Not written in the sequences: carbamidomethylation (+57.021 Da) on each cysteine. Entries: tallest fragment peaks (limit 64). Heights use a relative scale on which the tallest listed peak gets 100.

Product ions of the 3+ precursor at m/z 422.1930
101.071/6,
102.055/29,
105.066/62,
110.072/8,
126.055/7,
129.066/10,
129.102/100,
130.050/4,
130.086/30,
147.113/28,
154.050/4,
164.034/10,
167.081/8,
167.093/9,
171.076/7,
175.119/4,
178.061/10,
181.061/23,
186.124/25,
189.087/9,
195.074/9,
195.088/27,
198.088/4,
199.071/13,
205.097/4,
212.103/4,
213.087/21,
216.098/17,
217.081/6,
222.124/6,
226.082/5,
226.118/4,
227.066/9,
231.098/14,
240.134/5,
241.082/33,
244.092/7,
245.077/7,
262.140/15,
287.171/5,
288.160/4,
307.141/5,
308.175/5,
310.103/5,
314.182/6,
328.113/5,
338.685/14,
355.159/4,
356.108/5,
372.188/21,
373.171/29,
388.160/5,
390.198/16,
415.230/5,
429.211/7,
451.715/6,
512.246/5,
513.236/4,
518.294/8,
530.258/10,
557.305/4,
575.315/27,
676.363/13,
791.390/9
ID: SQEEDTGKQDK [0.99]
Theoretical neutral mass: 1263.5579 Da
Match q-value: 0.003
Protein: Thioredoxin domain-containing protein 5 homolog (prtp, Q9VYV3)
Organism: Drosophila melanogaster
Peptide ends: one end was not made by the enzyme
Matched peaks: [(129.102, "y1-H2O+"), (130.086, "y1-NH3+"), (102.055, "immonium E"), (373.171, "y3-NH3+"), (147.113, "y1+"), (575.315, "y5+"), (372.188, "y3-H2O+"), (216.098, "b2+"), (390.198, "y3+"), (262.140, "y2+"), (338.685, "y6++"), (676.363, "y6+"), (199.071, "b2-NH3+"), (791.390, "y7+"), (518.294, "y4+"), (429.211, "internal GKQD"), (101.071, "immonium Q"), (451.715, "y8-H2O++"), (314.182, "internal GKQ"), (287.171, "internal TGK"), (328.113, "b3-NH3+"), (415.230, "internal TGKQ"), (288.160, "y5++"), (198.088, "b2-H2O+"), (557.305, "y5-H2O+")]

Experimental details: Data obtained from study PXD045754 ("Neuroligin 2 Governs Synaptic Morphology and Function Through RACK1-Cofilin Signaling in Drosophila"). Organism: Drosophila melanogaster. Recorded for this sample: extract: affinity pull-down. The peptides come from proteins digested with trypsin. Setup: Q Exactive, HCD.